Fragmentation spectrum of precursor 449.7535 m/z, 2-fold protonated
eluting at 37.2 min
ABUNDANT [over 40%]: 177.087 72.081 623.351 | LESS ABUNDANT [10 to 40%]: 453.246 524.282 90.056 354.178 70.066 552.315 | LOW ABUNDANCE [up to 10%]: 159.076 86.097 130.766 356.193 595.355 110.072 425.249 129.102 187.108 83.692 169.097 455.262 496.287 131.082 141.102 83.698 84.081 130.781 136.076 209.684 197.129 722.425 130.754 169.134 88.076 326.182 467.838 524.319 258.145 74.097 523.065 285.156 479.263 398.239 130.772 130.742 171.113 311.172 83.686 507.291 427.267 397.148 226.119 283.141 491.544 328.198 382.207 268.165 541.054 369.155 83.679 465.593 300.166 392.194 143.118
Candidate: VPAGGAVAVSA
ID confidence: 0.99
Chemical formula: C39H67N11O13
Error: +0.5 ppm
Bond coverage: 8 of 10
Taxon: Homo sapiens
Observed mass: 897.492 Da
Order taken from the database: V1-P2
Interpreted peaks:
ion	m/z
imm P	70.066
imm V	72.081
y1	90.056
internal-PA-CO	141.102
internal-AV-CO	143.118
y2-H2O	159.076
internal-PA	169.097
a2	169.134
internal-AV	171.113
y2	177.087
internal-VS	187.108
b2	197.129
internal-PAG	226.119
y3-H2O	258.145
b3	268.165
internal-PAGG	283.141
internal-GGAV	285.156
internal-PAGGA	354.178
b5	382.207
a6	425.249
b6	453.246
a7	524.319
b7	552.315
a8	595.355
b8	623.351
b9	722.425

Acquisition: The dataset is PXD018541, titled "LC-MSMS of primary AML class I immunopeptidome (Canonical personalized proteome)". Sample species: Homo sapiens. Measurement was carried out with no protease digestion. Instrument for these spectra: Q Exactive HF.